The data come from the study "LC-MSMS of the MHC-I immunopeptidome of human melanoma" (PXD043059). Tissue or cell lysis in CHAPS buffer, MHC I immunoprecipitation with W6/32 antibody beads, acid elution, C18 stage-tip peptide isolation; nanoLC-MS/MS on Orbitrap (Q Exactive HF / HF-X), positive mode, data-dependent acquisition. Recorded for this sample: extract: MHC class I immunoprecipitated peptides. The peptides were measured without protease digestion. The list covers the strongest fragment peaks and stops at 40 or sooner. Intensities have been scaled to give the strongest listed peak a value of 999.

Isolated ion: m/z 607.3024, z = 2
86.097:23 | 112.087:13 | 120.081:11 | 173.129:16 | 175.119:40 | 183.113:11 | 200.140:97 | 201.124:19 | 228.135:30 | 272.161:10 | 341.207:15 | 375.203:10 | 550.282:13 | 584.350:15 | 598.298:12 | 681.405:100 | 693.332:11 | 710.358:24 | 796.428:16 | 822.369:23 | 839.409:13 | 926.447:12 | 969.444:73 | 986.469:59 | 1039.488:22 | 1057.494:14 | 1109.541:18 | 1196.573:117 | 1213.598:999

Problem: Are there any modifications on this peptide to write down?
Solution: No, none.

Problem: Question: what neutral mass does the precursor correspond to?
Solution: The m/z less the proton mass (1.00728), all multiplied by 2, is 1212.590 Da.

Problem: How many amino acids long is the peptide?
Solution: 9 amino acid residues.

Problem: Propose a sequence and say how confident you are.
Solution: NIFEESYRR
Estimated probability: 99%

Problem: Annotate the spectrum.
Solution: 86.097 -> immonium L/I; 112.087 -> immonium R-NH3; 120.081 -> immonium F; 175.119 -> y1; 200.140 -> a2; 228.135 -> b2; 375.203 -> b3; 550.282 -> y8++; 598.298 -> precursor-H2O++; 693.332 -> y5-NH3; 710.358 -> y5; 822.369 -> y6-NH3; 839.409 -> y6; 969.444 -> y7-NH3; 986.469 -> y7; 1039.488 -> b8; 1213.598 -> precursor
Probable second peptide in the scan: SLAM[Oxidation]DPPVVNR, charge 2, m/z 607.81; its peaks: 201.124 -> b2; 272.161 -> b3; 584.350 -> y5; 681.405 -> y6; 796.428 -> y7